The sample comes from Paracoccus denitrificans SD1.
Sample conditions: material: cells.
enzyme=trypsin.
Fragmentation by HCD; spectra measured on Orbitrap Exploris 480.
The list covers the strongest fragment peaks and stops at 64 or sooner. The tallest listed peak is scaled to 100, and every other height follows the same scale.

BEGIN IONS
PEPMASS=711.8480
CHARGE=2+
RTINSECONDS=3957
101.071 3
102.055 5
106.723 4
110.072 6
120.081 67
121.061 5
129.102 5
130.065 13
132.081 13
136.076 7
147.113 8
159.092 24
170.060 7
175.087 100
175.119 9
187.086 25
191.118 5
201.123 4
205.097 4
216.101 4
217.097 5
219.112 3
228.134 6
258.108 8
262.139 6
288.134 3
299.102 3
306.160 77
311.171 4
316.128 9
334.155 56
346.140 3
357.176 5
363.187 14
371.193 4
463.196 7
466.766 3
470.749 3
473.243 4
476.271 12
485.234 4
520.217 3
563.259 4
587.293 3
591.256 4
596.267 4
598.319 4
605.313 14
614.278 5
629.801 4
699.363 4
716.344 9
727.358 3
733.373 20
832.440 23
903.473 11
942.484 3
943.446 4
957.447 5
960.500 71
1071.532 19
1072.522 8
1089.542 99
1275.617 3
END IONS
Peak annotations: y1 = 147.113; y2 = 262.139; y3 = 363.187; y4 = 476.271; y5 = 605.313; y6 = 733.373; y7 = 832.440; y8 = 903.473; y9 = 960.500; y10 = 1089.542; y11 = 1275.617; b2 = 334.155; b3 = 463.196; b4 = 520.217; b5 = 591.256; y1-H2O = 129.102; y6-NH3 = 716.344; y9-H2O = 942.484; y10-H2O = 1071.532; y10-NH3 = 1072.522; y11-NH3++ = 629.801; a2 = 306.160; a5 = 563.259; internal VQ = 228.134; internal QE = 258.108; internal WE-CO = 288.134; internal WE = 316.128; internal VQE = 357.176; internal QEL = 371.193; imm(Q) = 101.071; imm(E) = 102.055; imm(F) = 120.081; imm(W) = 159.092
Proposed peptide: FWEGAVQELTDK
How sure: firm
PTMs: none
Elemental formula: C65H95N15O21
Precursor error: -0.9 ppm
Intensity explained: 69%
Backbone bonds with an ion: 11 of 11
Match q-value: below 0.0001
Protein: Ribosome-recycling factor (frr, A1B966)
Protein positions: 157-168
Neutral mass: 1421.681 Da